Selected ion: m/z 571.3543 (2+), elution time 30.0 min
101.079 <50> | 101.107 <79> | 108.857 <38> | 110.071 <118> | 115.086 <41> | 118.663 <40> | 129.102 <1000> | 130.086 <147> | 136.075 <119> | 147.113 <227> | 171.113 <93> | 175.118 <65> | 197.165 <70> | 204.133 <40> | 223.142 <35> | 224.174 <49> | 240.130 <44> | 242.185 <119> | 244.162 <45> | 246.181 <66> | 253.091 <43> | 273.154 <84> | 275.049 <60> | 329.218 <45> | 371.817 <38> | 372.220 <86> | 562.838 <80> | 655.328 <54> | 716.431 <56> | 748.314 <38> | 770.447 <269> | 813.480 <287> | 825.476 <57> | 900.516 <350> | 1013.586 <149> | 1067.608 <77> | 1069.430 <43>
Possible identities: {"KLSPATQVAVK": "highly likely"}
Modified residues: none | Elemental formula: C51H92N14O15 | Calculated mass: 1140.6867 Da | Share of listed intensity explained: 63% | Bonds covered: 7 of 10 | From protein: TOG domain-containing protein (AXG93_1440s1130, A0A176W1X6) | Residues: 96-106 | Taxon: Marchantia polymorpha | Residues whose order the peaks leave open: A5-V8
Annotation:
101.079 <50> n/a | 101.107 <79> a1 | 108.857 <38> n/a | 110.071 <118> n/a | 115.086 <41> n/a | 118.663 <40> n/a | 129.102 <1000> y1-H2O | 130.086 <147> y1-NH3 | 136.075 <119> n/a | 147.113 <227> y1 | 171.113 <93> n/a | 175.118 <65> n/a | 197.165 <70> n/a | 204.133 <40> n/a | 223.142 <35> n/a | 224.174 <49> b2-H2O | 240.130 <44> n/a | 242.185 <119> b2 | 244.162 <45> n/a | 246.181 <66> y2 | 253.091 <43> n/a | 273.154 <84> n/a | 275.049 <60> n/a | 329.218 <45> b3 | 371.817 <38> n/a | 372.220 <86> n/a | 562.838 <80> precursor-NH3++ | 655.328 <54> n/a | 716.431 <56> y7 | 748.314 <38> n/a | 770.447 <269> n/a | 813.480 <287> y8 | 825.476 <57> b8 | 900.516 <350> y9 | 1013.586 <149> y10 | 1067.608 <77> n/a | 1069.430 <43> n/a

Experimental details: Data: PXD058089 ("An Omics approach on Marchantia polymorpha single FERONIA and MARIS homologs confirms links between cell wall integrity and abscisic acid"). Taxonomy: Marchantia polymorpha. For digestion, trypsin was used. For these measurements the instrument was Q Exactive Plus and fragmentation was done by HCD.